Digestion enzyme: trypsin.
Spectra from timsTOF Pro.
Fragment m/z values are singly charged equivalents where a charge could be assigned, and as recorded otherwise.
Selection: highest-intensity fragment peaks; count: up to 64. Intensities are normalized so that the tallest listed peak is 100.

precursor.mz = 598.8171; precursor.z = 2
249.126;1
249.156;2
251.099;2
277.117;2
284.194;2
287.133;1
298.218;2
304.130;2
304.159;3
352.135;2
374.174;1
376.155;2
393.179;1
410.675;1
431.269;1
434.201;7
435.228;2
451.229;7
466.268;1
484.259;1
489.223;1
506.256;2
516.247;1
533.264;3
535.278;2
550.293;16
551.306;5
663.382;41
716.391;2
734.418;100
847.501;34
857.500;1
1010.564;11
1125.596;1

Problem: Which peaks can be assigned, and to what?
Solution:
y2 +ER: 304.159
y3 +F: 451.229
y4 +V: 550.293
y5 +L: 663.382
y6 +A: 734.418
y7 +L: 847.501
y8 +Y: 1010.564
y9 +D: 1125.596
y2-NH3: 287.133
y3-NH3: 434.201
b5-H2O: 516.247
internal-FE: 277.117
internal-ALV: 284.194

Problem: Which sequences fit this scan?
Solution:
  ADYLALVFER (very high, 99%)

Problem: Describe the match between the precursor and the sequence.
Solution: We calculate m/z 598.8191, so the error is -3.4 ppm.

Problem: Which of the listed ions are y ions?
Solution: y2, y3, y4, y5, y6, y7, y8 and y9.